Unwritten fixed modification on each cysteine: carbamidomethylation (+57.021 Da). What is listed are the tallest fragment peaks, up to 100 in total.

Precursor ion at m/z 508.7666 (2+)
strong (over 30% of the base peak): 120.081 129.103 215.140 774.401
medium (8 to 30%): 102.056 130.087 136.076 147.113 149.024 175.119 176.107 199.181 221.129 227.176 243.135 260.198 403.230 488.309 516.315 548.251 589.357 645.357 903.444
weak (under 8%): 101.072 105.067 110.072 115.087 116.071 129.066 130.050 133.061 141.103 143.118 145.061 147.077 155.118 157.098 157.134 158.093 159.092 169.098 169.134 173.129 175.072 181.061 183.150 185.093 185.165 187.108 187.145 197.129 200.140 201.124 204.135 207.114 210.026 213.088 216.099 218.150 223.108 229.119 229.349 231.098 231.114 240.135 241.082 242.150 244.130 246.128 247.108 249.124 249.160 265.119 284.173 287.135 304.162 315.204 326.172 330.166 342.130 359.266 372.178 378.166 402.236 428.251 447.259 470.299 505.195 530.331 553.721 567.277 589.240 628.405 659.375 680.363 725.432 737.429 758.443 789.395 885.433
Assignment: LEEEIVER
Conf.: 99%
Theoretical neutral mass: 1015.5186 Da
Intensity explained: 23%
Backbone bonds with an ion: 7 of 7
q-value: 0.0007
Protein's organism: Mus musculus
Observed mass: 1015.519 Da
Ion assignments: {"215.140": "a(2)", "774.401": "y(6)", "243.135": "b(2)", "175.119": "y(1)", "102.056": "imm(E)", "403.230": "y(3)", "645.357": "y(5)", "516.315": "y(4)", "903.444": "y(7)", "304.162": "y(2)", "287.135": "y(2)-17", "372.178": "b(3)", "885.433": "y(7)-18", "158.093": "y(1)-17"}

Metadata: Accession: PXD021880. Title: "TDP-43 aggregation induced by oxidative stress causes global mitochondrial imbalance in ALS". Sample from Mus musculus. Digest: trypsin. The instrument used was Q Exactive HF. The software merged each recognised isotope cluster into one peak at charge 1.